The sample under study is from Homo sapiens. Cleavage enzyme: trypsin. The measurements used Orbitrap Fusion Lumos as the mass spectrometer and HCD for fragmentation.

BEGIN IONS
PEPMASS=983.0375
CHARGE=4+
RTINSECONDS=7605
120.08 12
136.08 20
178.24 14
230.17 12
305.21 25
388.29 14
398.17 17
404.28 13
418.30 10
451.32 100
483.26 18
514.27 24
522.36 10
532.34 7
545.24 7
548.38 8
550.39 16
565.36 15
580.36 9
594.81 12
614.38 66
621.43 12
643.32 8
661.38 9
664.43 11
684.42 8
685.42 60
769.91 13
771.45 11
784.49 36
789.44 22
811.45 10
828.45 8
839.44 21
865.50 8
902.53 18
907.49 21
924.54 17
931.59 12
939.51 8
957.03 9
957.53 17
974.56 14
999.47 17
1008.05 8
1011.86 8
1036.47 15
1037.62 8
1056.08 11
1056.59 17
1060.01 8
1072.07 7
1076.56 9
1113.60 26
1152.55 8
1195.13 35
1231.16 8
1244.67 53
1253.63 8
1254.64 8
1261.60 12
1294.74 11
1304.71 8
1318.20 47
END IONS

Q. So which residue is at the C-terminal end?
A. That is lysine (K).

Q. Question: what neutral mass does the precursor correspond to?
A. 3928.121 Da, found by subtracting 1.00728 from the m/z and multiplying the difference by 4.

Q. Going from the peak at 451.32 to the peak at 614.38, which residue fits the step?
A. The gap comes to 163.06. The residue that fits is tyrosine (Y), residue mass 163.06.

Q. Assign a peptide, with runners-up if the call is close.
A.
#1 (+304.21)-VQEQLGNDVVEK(+304.21)YDYVFPENGLVAYK(+304.21) (99%)

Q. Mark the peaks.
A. 451.32 is y1, 614.38 is y2, 685.42 is y3, 784.49 is y4, 1294.74 is y9, 404.28 is b1, 532.34 is b2, 661.38 is b3, 789.44 is b4, 902.53 is b5, 974.56 is b12++, 1056.08 is b13++, 1113.60 is b14++, 1195.13 is b15++, 1244.67 is b16++, 1318.20 is b17++, 398.17 is int PENG, 120.08 is imm F, 136.08 is imm Y, 305.21 is cleaved tag, 1056.59 is b13++ 13C

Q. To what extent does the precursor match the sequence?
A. Since the calculated m/z is 983.0343, the error works out to +3.3 ppm.

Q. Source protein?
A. Phosphomannomutase 2 (PMM2, O15305), residues 52 to 77.

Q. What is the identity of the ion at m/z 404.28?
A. You are looking at b1 at m/z 404.28, which corresponds to the first residue (V), charge 1+.

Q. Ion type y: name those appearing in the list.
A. y1, y2, y3, y4 and y9.